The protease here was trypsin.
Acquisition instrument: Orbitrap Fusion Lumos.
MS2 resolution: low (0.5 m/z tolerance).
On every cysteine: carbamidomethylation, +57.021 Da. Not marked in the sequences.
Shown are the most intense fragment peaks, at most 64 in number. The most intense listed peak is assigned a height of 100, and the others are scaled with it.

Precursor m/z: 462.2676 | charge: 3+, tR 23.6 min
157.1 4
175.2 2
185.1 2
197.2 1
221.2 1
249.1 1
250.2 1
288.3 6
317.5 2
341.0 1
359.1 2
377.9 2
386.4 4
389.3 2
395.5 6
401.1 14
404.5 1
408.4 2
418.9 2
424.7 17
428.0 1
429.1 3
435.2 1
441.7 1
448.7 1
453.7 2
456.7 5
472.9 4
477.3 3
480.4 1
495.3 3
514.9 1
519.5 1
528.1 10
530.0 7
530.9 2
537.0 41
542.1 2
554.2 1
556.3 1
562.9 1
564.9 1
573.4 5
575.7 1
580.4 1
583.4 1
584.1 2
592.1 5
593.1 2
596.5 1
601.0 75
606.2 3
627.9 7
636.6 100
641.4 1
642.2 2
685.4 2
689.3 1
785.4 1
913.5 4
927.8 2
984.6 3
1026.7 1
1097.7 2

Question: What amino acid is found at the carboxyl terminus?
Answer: Residue: arginine (R).

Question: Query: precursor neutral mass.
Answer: 1383.781 Da, obtained as 3 × (m/z − 1.00728).

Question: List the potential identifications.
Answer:
  IAKQEIEREIR	probable
  LAKQEIEREIR	outside chance
Leucine and isoleucine cannot be told apart here.

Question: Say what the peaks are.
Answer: 288.3 y2, 573.4 y4, 408.4 y6^2, 472.9 y7^2, 537.0 y8^2, 601.0 y9^2, 401.1 y9^3, 636.6 y10^2, 424.7 y10^3, 185.1 b2, 1097.7 b9, 606.2 b10^2, 528.1 y8-H2O^2